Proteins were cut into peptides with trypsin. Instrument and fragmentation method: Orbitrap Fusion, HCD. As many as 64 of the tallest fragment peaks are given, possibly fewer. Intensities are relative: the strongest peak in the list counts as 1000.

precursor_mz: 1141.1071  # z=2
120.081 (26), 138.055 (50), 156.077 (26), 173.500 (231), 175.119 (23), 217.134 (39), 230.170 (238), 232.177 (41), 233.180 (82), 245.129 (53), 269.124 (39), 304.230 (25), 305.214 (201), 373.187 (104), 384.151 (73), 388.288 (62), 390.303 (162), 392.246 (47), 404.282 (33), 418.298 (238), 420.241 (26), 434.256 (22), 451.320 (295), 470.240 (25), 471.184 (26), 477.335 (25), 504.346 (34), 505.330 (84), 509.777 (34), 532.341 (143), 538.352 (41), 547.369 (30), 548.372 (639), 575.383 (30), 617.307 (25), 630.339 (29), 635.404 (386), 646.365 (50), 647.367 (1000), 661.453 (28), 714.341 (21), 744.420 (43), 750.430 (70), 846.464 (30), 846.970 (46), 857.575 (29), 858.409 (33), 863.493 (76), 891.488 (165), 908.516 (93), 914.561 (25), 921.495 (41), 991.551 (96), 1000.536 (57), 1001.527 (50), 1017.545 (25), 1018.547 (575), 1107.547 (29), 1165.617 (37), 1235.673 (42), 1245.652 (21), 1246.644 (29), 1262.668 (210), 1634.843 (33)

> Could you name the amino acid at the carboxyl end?
Lysine, symbol K.

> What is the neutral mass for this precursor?
Evaluating 2 × (m/z − 1.00728) gives 2280.200 Da.

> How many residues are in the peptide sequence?
Residues: 15.

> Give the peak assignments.
451.32 -> y1, 548.37 -> y2, 635.40 -> y3, 750.43 -> y4, 921.50 -> y6, 1018.55 -> y7, 509.78 -> y7++, 1165.62 -> y8, 1262.67 -> y9, 1634.84 -> y12, 418.30 -> b1, 532.34 -> b2, 647.37 -> b3, 744.42 -> b4, 891.49 -> b5, 846.46 -> y5-H2O, 1000.54 -> y7-H2O, 630.34 -> b3-NH3, 1001.53 -> b6-H2O, 1245.65 -> b8-H2O, 1246.64 -> b8-NH3, 390.30 -> a1, 504.35 -> a2, 863.49 -> a5, 217.13 -> int. PF-CO, 245.13 -> int. PF, 269.12 -> int. PGN, 373.19 -> int. PFQ, 384.15 -> int. PGND, 470.24 -> int. PFQP, 471.18 -> int. PGNDS, 617.31 -> int. PFQPF, 120.08 -> F immonium, 305.21 -> tag ion

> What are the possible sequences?
(tmtpro)-LNDPFQPFPGNDSPK(tmtpro) 0.99

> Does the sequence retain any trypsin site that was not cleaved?
No missed cleavages.

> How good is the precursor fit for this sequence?
The calculated m/z is 1141.1091, so the error is -1.7 ppm.

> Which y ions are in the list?
y1, y2, y3, y4, y6, y7, y8, y9 and y12.